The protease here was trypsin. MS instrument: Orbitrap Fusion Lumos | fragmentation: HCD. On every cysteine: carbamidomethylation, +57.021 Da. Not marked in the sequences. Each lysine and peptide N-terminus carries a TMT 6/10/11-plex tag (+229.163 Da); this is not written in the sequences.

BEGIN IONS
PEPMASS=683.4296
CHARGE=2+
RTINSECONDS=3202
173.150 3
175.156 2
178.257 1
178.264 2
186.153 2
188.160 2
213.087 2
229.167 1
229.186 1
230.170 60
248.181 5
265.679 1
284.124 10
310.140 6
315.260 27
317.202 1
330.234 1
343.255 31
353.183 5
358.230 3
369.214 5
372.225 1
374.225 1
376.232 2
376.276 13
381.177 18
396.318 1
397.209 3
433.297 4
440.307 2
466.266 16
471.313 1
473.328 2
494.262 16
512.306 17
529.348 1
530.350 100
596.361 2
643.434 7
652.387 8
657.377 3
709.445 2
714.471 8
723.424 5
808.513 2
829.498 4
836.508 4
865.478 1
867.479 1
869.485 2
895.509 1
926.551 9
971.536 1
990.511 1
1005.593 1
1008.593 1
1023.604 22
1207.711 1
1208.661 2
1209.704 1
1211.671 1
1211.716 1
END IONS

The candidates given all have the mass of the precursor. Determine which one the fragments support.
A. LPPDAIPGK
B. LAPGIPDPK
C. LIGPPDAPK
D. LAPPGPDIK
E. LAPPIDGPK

LPPDAIPGK, option A. The number of matched b and y ions is 14 for A, 5 for B, 5 for C, 4 for D and 7 for E.

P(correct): 0.99
Assignments: internal-PD 213.09, tag ion 230.17, internal-PDA 284.12, internal-PPD 310.14, a1+ 315.26, b1+ 343.26, y1+ 376.28, internal-PPDA 381.18, internal-PDAI 397.21, y2+ 433.30, b2+ 440.31, internal-PPDAI 494.26, y8++ 512.31, y3+ 530.35, y4+ 643.43, b4+ 652.39, y5+ 714.47, b5+ 723.42, a6+ 808.51, y6+ 829.50, b6+ 836.51, y7+ 926.55, y8-H2O+ 1005.59, y8+ 1023.60